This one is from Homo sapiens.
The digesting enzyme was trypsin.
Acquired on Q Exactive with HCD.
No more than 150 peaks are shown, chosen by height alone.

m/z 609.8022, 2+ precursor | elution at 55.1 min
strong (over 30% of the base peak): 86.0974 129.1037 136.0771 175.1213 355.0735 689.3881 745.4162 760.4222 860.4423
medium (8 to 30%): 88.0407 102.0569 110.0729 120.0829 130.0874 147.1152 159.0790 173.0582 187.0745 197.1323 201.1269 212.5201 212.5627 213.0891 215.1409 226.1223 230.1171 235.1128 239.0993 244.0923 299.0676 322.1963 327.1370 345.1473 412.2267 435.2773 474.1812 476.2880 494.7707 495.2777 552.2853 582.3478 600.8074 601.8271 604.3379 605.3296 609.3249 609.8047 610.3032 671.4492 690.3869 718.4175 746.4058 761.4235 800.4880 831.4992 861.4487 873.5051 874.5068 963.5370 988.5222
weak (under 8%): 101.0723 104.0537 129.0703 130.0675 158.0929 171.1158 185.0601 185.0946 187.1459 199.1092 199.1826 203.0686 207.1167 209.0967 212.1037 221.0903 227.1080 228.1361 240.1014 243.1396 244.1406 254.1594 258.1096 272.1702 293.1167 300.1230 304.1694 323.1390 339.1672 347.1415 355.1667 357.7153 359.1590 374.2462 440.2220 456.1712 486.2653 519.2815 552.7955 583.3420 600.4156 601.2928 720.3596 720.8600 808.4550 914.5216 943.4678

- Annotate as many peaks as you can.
  86.10 [L/I immonium]; 88.04 [a1]; 120.08 [F immonium]; 136.08 [Y immonium]; 158.09 [y1-NH3]; 175.12 [y1]; 203.07 [a2]; 322.20 [y2]; 359.16 [b3]; 435.28 [y3]; 456.17 [b4-H2O]; 474.18 [b4]; 486.27 [y7-NH3++]; 494.77 [y7++]; 552.29 [y8++]; 582.35 [y4]; 601.29 [precursor-NH3++]; 609.80 [precursor++]; 610.30 [precursor++ 13C]; 745.42 [y5]; 860.44 [y6]; 861.45 [y6 13C]; 988.52 [y7]

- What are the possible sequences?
  DDKDYFLFR
How sure: confident, 99%

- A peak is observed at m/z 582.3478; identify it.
  Peak m/z 582.3478 -> y4: the last 4 residues (FLFR), charge 1+.